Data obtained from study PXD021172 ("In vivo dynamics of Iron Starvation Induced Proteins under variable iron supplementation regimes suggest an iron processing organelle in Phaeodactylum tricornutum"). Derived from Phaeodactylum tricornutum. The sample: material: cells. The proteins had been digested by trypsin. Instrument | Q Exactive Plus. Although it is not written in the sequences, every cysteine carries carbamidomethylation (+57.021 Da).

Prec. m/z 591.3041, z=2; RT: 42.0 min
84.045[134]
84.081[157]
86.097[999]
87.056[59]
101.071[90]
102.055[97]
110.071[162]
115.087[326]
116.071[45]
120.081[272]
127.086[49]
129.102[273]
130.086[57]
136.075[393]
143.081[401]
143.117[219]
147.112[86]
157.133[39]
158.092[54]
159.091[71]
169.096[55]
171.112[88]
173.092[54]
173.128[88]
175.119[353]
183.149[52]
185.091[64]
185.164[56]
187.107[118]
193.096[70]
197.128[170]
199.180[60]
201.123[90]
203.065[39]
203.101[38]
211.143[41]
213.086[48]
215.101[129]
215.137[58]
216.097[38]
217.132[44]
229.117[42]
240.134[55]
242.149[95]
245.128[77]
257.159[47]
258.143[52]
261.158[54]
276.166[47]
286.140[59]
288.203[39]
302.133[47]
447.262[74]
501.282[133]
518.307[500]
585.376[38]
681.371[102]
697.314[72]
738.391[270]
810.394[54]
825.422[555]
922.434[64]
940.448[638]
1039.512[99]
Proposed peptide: AAVDSGYPFVR
How sure: very strong
Mods: none | Monoisotopic mass: 1180.5877 Da | Precursor mass error: +5.1 ppm | Intensity explained: 57% | Source protein: Vesicle-fusing ATPase (PHATRDRAFT_12620, B7G0L9) | Location: 350-360 | Organism: Phaeodactylum tricornutum | Observed mass: 1180.594 Da | Residues whose order the peaks leave open: P8-V10
Peak identities: 115.087 a2 | 120.081 Imm-F | 136.075 Imm-Y | 143.081 b2 | 143.117 int(AV-CO) | 158.092 y1-NH3 | 171.112 int(AV) | 175.119 y1 | 187.107 int(VD-CO) | 203.065 int(DS) | 215.101 int(VD) | 217.132 int(PF-CO) | 242.149 b3 | 245.128 int(PF) | 257.159 y2-NH3 | 286.140 int(AVD) | 302.133 int(VDS) | 501.282 y4-NH3 | 518.307 y4 | 681.371 y5 | 738.391 y6 | 825.422 y7 | 922.434 y8-H2O | 940.448 y8 | 1039.512 y9